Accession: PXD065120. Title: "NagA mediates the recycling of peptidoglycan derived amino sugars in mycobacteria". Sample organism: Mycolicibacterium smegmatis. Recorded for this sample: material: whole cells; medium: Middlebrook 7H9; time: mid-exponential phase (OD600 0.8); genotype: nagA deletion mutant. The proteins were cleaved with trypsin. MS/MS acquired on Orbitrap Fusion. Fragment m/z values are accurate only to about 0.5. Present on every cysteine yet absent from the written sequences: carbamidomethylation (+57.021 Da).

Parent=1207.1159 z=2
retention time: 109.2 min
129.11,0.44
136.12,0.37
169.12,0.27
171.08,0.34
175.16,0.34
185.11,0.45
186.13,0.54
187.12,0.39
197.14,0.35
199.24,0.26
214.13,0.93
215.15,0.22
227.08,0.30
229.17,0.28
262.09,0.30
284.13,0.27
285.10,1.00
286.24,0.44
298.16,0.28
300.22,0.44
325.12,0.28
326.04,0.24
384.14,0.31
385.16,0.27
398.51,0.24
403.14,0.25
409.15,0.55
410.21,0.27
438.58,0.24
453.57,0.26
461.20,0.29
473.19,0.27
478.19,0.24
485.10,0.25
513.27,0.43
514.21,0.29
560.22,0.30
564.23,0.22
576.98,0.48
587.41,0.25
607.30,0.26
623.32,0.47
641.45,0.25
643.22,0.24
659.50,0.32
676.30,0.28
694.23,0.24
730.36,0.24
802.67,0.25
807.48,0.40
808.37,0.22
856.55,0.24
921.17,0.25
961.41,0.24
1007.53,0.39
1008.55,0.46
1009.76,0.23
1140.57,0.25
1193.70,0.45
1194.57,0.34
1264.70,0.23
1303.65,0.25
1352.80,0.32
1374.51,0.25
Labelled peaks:
175.16 y1+ +R
262.09 y2+ +S
409.15 y3+ +F
623.32 y5+ +TI
694.23 y6+ +A
807.48 y7+ +L
1007.53 y9+ +AE
1193.70 y11+ +SV
1264.70 y12+ +A
214.13 b2+ +NV
285.10 b3+ +A
384.14 b4+ +V
513.27 b5+ +E
676.30 b6+ +Y
961.41 b9+ +ADV
197.14 b2-NH3+
730.36 b7-NH3+
186.13 a2+
136.12 immonium Y
808.37 y7+ M+1
1194.57 y11+ M+1
First choice: NVAVEYADVTSASVAELATIFSR [99%]
Mods: none
Elemental formula: C106H169N27O37
Monoisotopic mass: 2412.2173 Da
Precursor mass error: -0.0 ppm
Matched intensity: 41%
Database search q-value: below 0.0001
Protein match: Isoflavone reductase (MSMEI_6573, I7GGN7)
Protein's organism: Mycolicibacterium smegmatis
Observed mass: 2412.217 Da